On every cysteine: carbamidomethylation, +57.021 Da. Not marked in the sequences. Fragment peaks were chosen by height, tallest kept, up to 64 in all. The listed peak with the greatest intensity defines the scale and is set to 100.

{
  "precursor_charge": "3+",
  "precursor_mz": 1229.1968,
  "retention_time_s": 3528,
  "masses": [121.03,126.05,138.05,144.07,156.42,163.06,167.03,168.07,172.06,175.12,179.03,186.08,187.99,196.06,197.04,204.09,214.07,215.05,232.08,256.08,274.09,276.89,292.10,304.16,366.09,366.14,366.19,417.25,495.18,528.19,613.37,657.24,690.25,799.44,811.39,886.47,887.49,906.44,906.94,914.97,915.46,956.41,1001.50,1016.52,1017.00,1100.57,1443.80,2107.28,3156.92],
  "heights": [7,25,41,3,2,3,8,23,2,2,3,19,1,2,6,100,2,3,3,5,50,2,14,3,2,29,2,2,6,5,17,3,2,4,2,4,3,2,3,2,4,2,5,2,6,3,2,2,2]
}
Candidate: unassigned
Observed mass: 3684.569 Da

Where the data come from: The study covers Mus musculus and Rattus norvegicus. Proteolytic enzyme: trypsin.